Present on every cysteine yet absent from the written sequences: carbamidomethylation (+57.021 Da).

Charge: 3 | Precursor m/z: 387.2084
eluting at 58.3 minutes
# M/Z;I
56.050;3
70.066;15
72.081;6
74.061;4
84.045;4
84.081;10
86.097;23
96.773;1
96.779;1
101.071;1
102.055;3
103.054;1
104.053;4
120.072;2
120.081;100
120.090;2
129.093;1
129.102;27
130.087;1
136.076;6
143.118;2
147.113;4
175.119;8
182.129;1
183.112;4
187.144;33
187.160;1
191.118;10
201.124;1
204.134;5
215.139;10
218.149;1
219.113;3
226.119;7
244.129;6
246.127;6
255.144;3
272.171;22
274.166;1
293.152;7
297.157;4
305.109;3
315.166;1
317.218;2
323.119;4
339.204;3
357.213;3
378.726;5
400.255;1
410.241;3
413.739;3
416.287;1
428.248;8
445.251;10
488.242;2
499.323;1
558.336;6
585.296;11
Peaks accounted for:
175.12  y1 +R
272.17  y2 +P
488.24  y4 +SE
585.30  y5 +P
293.15  y5(2+)
413.74  y7(2+) +KL
219.11  b2 +FA
255.14  y2-17
191.12  a2
244.13  int(DK)
315.17  int(ADK)
357.21  int(DKL)
428.25  int(ADKL)
70.07  P immonium
84.05  E-18 immonium
84.08  K-17 immonium
86.10  L/I immonium
102.06  E immonium
120.08  F immonium
Call: FADKLPSEPR
Match probability: 99%
Also possible: nothing close
Precursor error: +0.0 ppm; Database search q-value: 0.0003; Species: Escherichia coli

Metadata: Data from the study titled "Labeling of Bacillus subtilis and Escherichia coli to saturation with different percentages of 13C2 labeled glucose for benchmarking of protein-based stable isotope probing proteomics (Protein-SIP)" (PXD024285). The study covers Escherichia coli and Bacillus subtilis subsp. subtilis 6051-HGW. Recorded for this sample: strain: K12; material: cells; medium: M9 minimal medium with glucose; treatment: glucose-2-13C labeling; dose: 0% 13C2 glucose (natural abundance). Protein cleavage by trypsin. Precursors were fragmented using HCD; instrument: Q Exactive Plus.